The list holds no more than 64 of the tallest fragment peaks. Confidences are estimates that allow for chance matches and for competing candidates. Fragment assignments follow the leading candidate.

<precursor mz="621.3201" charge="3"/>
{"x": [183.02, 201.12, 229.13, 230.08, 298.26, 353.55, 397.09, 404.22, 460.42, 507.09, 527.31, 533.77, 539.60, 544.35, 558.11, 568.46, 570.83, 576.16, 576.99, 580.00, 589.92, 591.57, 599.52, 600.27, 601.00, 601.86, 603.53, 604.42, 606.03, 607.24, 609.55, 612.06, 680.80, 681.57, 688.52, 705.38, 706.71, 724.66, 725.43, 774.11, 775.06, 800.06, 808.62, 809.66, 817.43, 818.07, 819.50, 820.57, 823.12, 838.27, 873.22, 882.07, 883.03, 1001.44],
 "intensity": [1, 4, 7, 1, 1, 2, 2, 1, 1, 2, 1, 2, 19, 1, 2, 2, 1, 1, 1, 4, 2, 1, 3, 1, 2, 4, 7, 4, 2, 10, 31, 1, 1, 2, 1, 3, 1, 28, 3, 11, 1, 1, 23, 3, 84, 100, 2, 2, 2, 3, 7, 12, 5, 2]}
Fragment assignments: y(13)++ at 724.66; y(14)++ +V at 774.11; y(15)++ +S at 817.43; y(16)++ +E at 882.07; b(2)+ +VE at 229.13; y(15)-H2O++ at 808.62; a(2)+ at 201.12
Suggested sequence: VESVSQLAEVEASEKEK
How sure: 0.99
Modified residues: none
Formula: C78H132N20O32
Explained intensity: 40%
Species: Trypanosoma brucei
Order not fixed by the main ion series: S5-K17

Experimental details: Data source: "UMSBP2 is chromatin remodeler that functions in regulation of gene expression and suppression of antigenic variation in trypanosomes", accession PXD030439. In terms of species, the sample is from Trypanosoma brucei. Experimental condition: material: cell lysate; treatment: affinity pull-down with TbUMSBP2 bait; extract: high-salt eluate, SDS-PAGE gel band, tryptic digest. The digestion used trypsin. Instrument: LTQ Orbitrap, CID. MS2 resolution: low (0.5 m/z tolerance).